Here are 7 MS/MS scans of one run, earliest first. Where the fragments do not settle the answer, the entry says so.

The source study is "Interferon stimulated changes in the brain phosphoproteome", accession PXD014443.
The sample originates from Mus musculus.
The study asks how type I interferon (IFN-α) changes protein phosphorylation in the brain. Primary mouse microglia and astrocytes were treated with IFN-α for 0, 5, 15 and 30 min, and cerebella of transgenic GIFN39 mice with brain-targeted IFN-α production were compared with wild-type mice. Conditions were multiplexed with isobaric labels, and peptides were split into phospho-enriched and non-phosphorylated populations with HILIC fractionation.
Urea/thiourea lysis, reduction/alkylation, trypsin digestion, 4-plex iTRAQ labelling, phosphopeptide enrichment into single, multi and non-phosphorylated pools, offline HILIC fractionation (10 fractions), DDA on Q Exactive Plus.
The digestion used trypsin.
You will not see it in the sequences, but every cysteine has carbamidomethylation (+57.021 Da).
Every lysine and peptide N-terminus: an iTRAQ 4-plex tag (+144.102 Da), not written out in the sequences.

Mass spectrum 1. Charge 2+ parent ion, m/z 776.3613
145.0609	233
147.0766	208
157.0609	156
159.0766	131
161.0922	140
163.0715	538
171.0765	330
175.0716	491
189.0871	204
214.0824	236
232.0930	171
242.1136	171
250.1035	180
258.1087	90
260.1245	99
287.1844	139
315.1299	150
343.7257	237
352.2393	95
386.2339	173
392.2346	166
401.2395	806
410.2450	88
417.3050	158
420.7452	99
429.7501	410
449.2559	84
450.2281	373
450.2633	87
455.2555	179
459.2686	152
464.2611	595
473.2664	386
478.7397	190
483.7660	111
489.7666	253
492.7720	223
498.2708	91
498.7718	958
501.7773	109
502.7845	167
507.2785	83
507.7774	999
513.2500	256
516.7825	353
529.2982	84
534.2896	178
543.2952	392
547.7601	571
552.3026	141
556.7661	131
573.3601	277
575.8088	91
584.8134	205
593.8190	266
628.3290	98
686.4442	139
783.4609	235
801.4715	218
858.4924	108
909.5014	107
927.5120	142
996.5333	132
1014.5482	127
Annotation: none
Rank 1: not identified
Precursor neutral mass: 1550.708 Da

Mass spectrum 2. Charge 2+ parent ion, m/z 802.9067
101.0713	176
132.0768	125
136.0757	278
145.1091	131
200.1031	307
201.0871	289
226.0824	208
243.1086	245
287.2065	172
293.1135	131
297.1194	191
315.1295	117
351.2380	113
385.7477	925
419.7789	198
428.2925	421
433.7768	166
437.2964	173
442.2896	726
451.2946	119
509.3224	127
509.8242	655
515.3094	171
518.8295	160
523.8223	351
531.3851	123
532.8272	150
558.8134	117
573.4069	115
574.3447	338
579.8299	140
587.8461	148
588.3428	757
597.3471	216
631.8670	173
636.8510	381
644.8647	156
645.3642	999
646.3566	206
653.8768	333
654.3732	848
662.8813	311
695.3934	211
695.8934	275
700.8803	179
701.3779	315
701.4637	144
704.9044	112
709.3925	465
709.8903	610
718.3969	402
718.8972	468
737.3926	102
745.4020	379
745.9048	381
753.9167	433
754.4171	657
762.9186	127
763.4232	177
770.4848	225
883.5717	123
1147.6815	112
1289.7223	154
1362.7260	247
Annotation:
573.4069 b2
701.4637 b3
200.1031 y2-H2O
201.0871 y2-NH3
315.1295 y3-NH3
770.4848 b4-H3PO4
883.5717 b5-H3PO4
442.2896 b5-H3PO4++
523.8223 b6-H3PO4++
588.3428 b7-H3PO4++
1289.7223 b8-H3PO4
645.3642 b8-H3PO4++
709.3925 b9-H3PO4++
753.9167 p-H3PO4++
101.0713 imm Q
136.0757 imm Y
145.1091 cleaved tag
709.8903 b9-H3PO4++ isotope
754.4171 p-H3PO4++ isotope
Rank 1: KRQS[+79.9663]LYENQA
Posterior probability: 98%
Modifications: phosphorylation on S4
Elemental formula: C60[13C]6H110N19[15N]2O23P
Precursor mass error: +1.6 ppm
Precursor neutral mass: 1603.799 Da

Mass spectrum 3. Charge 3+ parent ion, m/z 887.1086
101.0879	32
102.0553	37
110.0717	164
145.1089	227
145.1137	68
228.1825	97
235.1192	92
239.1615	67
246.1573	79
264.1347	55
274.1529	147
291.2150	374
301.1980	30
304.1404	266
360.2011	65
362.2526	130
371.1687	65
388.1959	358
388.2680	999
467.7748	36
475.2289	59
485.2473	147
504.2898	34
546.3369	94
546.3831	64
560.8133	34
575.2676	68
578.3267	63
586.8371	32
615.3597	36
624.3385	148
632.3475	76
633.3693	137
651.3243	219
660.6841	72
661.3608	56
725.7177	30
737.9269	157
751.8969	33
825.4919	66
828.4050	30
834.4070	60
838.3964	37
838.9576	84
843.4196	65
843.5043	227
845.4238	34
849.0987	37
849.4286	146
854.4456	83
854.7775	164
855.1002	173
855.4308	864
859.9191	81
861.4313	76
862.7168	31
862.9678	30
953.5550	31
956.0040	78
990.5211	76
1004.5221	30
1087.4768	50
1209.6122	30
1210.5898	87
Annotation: none
Rank 1: none found
Precursor neutral mass: 2658.304 Da

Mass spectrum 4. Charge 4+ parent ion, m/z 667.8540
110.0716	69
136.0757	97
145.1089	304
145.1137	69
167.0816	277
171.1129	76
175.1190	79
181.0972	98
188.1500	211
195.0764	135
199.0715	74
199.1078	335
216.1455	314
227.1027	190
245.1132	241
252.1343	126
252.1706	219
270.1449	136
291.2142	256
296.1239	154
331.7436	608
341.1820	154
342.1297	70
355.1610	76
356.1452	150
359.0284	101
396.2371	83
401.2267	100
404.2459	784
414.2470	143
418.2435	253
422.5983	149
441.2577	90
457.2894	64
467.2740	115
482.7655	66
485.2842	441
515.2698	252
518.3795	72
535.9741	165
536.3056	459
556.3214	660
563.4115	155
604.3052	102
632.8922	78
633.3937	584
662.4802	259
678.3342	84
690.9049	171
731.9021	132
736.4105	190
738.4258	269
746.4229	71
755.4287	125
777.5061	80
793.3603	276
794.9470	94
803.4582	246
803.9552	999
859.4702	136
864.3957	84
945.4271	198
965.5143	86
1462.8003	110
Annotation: none
Rank 1: unknown
Precursor neutral mass: 2667.387 Da

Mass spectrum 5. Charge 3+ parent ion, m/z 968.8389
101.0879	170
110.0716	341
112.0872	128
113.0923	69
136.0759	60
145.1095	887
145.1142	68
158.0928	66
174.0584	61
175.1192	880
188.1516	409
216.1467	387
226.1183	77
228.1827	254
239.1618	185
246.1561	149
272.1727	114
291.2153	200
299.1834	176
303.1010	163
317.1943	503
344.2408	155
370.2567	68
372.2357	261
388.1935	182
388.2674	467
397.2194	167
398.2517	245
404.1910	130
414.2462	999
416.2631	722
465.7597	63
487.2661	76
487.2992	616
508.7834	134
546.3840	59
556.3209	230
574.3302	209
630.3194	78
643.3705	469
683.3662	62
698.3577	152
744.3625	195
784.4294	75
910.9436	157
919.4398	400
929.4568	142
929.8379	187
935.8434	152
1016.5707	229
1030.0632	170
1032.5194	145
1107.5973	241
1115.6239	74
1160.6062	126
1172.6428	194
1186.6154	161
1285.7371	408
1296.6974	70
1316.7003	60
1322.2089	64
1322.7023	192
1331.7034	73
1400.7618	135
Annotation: none
Rank 1: none found
Precursor neutral mass: 2903.495 Da

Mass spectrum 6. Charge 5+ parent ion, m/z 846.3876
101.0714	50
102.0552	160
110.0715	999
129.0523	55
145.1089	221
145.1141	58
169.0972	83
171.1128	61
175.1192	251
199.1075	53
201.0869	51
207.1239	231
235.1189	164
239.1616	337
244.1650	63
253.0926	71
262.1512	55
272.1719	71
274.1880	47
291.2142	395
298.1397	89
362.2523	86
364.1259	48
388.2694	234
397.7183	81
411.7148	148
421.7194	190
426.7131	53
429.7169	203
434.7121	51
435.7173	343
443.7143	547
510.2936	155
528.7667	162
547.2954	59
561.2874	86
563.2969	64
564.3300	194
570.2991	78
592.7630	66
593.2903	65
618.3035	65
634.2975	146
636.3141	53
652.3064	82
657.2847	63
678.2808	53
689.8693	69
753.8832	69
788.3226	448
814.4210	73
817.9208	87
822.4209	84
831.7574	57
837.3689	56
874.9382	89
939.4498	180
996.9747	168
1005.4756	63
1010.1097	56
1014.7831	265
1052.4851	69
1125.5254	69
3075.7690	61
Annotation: none
Rank 1: unassigned
Precursor neutral mass: 4226.902 Da

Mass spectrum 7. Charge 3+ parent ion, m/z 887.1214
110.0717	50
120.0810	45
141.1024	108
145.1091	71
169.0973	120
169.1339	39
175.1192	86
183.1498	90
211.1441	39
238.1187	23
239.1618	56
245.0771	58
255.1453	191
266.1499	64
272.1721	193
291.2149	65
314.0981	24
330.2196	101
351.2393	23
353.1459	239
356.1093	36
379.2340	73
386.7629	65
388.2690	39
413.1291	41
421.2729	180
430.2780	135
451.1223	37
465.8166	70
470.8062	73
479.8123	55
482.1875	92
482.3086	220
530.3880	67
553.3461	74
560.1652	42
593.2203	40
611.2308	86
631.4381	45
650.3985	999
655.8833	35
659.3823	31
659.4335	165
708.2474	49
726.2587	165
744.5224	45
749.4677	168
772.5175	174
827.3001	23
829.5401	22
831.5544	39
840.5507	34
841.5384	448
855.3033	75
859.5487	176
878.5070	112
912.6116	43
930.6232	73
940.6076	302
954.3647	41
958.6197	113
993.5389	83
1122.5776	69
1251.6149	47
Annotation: none
Rank 1: unknown
Precursor neutral mass: 2658.342 Da